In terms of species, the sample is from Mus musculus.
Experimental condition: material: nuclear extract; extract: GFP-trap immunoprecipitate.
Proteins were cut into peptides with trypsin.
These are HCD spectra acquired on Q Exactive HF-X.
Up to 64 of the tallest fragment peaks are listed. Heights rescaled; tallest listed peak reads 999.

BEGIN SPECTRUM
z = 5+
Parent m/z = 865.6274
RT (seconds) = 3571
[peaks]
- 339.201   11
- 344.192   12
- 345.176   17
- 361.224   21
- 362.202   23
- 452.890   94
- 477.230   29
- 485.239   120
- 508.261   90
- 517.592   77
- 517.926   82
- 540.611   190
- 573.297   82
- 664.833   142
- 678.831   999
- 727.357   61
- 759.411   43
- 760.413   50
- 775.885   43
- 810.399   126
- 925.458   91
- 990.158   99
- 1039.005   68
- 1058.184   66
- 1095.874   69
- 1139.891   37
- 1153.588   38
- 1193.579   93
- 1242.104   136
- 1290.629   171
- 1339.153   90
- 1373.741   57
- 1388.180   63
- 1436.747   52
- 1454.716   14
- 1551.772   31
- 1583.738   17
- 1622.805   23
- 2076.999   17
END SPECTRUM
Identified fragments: 362.202 y3, 477.230 y4, 810.399 y7, 1153.588 y10, 1436.747 y13, 1551.772 y14, 1622.805 y15, 2076.999 y19, 1039.005 y19 2+, 1193.579 y22 2+, 1242.104 y23 2+, 1290.629 y24 2+, 1339.153 y25 2+, 925.458 y26 3+, 990.158 y28 3+, 678.831 b12 2+, 452.890 b12 3+, 727.357 b13 2+, 485.239 b13 3+, 775.885 b14 2+, 517.592 b14 3+, 344.192 y3-H2O, 345.176 y3-NH3, 517.926 b14 3+ isotope
Rank 1: RGPSRYGPQYGHPPPPPPPPDYGPHADSPVLMVYGLDQSK - 90%
Mods: none | Theoretical neutral mass: 4323.0960 Da | Explained intensity: 73% | Protein match: Heterogeneous nuclear ribonucleoprotein L (Hnrnpl, Q8R081) | Position in protein: 351-390 | Order taken from the database: R1-H12, P19-D21, Y22-H25, S28-V30, L31-V33, Y34-L36, Q38-K40